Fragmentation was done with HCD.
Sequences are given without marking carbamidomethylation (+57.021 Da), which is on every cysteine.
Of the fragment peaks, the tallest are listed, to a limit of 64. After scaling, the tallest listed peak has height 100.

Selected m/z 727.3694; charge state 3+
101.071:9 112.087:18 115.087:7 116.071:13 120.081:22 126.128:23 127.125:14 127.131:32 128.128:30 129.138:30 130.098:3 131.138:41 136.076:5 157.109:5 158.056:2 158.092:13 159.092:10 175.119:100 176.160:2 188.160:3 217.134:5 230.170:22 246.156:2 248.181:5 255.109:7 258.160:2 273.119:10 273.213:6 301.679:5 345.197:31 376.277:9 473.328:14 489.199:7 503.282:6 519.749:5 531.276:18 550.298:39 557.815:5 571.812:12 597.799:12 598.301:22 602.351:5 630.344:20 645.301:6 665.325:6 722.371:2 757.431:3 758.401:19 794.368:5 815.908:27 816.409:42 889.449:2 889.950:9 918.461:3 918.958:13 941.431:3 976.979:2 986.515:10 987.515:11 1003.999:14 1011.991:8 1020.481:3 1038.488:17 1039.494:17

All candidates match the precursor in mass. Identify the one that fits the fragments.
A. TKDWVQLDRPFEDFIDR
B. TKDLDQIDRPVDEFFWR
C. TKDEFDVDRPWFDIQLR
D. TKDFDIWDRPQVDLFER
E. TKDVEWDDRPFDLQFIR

A, i.e. TKDWVQLDRPFEDFIDR.

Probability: 0.90
Explained peaks: 175.119 y1+ | 816.409 y13-H2O++ | 550.298 y4+ | 120.081 immonium F | 112.087 immonium R-NH3 | 1039.494 y8+ iso1 | 1038.488 y8+ | 158.092 y1-NH3+ | 597.799 y9++ | 273.119 y2-NH3+ | 159.092 immonium W | 101.071 immonium Q | 489.199 internal PFED | 665.325 y5+ | 519.749 y8++ | 157.109 y1-H2O+ | 794.368 y6+ | 941.431 y7+ | 1020.481 y8-H2O+ | 918.461 y14++